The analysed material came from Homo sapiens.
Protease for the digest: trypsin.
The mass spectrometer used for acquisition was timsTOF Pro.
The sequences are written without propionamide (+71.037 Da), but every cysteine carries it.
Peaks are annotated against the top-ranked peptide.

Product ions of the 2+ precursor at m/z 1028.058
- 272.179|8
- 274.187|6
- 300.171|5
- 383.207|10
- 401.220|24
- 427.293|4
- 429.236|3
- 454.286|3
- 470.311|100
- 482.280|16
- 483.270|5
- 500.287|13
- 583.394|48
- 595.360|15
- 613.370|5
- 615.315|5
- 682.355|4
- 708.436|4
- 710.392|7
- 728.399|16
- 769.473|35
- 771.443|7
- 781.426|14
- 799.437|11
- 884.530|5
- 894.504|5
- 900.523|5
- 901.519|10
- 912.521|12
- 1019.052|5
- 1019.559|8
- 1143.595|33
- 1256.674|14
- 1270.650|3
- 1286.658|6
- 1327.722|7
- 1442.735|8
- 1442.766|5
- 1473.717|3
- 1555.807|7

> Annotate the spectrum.
274.187 y2+, 470.311 y4+, 583.394 y5+, 769.473 y6+, 900.523 y7+, 1143.595 y9+, 1256.674 y10+, 1327.722 y11+, 1442.735 y12+, 300.171 b2+, 401.220 b3+, 500.287 b4+, 613.370 b5+, 728.399 b6+, 799.437 b7+, 912.521 b8+, 1286.658 b11+, 383.207 b3-H2O+, 482.280 b4-H2O+, 595.360 b5-H2O+, 710.392 b6-H2O+, 781.426 b7-H2O+, 894.504 b8-H2O+, 272.179 a2+, 771.443 a7+, 884.530 a8+, 1019.052 precursor-H2O++, 1019.559 precursor-NH3++, 429.236 int. TVLD

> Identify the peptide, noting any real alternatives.
LWTVLDAIDQMWLPVVR (very strong, 99%)